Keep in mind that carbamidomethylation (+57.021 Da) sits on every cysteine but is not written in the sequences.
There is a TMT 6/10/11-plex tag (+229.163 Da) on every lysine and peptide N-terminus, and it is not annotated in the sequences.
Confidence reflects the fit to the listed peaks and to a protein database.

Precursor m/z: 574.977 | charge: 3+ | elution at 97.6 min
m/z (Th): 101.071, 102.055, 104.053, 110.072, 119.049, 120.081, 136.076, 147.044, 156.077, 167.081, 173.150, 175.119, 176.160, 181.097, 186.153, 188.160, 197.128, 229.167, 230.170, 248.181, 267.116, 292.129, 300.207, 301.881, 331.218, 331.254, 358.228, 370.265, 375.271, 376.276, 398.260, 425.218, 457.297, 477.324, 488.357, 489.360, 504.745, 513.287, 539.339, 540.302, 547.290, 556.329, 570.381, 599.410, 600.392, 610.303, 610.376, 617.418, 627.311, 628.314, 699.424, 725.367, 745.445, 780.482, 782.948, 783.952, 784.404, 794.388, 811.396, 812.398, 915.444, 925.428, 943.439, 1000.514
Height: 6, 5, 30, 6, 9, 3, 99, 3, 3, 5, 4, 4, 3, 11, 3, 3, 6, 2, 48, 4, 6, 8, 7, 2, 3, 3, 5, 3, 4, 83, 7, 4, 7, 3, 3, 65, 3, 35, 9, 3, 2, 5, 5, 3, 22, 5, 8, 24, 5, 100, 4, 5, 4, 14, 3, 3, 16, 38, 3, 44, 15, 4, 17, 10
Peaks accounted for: 628.314 = b4 | 136.076 = imm. Y | 376.276 = y1 | 489.360 = y2 | 230.170 = cleaved tag | 812.398 = b6 | 794.388 = b6-H2O | 513.287 = b3 | 104.053 = imm. M | 617.418 = y3 | 600.392 = y3-NH3 | 943.439 = b7 | 784.404 = a6 | 915.444 = a7 | 780.482 = y4 | 292.129 = internal YQ | 398.260 = b2 | 101.071 = imm. Q | 725.367 = b5 | 610.303 = b4-H2O | 925.428 = b7-H2O | 599.410 = y3-H2O | 370.265 = a2
Call: PADDPSMYQLK (confidence 99%)
PTMs: only the fixed ones | Matched intensity: 79% | Bond coverage: 9 of 10 | Species: Mus musculus | Observed mass: 1721.909 Da

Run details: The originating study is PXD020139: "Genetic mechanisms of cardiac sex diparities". Organism: Mus musculus. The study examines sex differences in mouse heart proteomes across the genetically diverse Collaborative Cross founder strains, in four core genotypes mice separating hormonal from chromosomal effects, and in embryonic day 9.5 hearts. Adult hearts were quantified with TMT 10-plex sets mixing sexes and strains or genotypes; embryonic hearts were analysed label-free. Hearts lysed with or without subcellular fractionation, reduced (TCEP), alkylated (CAM), methanol/chloroform precipitated, trypsin digested, TMT 10-plex labelled (adult) or label-free (e9.5), StageTip or high-pH reversed-phase fractionated into 10 fractions, LC-MS/MS on Q Exactive HF. Conditions of this sample: material: heart; mixed conditions: sexes and strains or genotypes in one TMT set; fraction: 3. enzyme=trypsin. Acquired on Q Exactive HF with HCD.